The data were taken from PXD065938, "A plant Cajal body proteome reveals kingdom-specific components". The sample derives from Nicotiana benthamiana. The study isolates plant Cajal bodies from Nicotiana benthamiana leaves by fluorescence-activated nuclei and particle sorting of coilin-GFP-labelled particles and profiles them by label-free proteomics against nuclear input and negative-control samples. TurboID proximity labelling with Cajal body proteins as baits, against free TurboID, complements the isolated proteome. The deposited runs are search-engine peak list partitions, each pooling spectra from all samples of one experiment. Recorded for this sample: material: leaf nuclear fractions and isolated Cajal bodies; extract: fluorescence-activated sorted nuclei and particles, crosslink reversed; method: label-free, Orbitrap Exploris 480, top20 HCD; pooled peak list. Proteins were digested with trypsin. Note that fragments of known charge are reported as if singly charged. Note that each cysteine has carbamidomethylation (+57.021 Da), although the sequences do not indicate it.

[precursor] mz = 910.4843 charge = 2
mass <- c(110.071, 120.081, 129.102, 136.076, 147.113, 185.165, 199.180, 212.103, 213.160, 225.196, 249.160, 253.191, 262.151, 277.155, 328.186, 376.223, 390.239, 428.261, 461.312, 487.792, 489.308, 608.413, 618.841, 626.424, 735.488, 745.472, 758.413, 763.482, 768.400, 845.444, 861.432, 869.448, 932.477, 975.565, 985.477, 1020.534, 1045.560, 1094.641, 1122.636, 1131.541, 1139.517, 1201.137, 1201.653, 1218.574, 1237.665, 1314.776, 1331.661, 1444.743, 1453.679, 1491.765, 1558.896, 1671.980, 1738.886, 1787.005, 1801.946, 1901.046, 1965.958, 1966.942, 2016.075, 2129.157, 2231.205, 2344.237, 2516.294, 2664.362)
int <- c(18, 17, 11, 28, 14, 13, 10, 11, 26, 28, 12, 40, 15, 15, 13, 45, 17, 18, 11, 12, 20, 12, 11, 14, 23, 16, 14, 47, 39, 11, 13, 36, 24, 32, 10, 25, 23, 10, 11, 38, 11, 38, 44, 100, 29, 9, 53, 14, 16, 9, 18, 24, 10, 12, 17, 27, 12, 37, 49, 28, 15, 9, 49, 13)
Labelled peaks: 428.261 y4, 768.400 y7, 869.448 y8, 1131.541 y10, 1218.574 y11, 1331.661 y12, 1444.743 y13, 213.160 b2, 376.223 b3, 489.308 b4, 185.165 a2, 461.312 a4, 390.239 internal LYL, 120.081 Imm-F, 136.076 Imm-Y
Best hit: VLYLLSFDTPNEPVGR, 0.99
Theoretical neutral mass: 1818.9516 Da
Precursor error: +1.3 ppm
Explained intensity: 33%
Bonds covered: 8 of 15
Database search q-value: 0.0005
Residues whose order the peaks leave open: V1-L2, F7-D8, P10-E12, P13-R16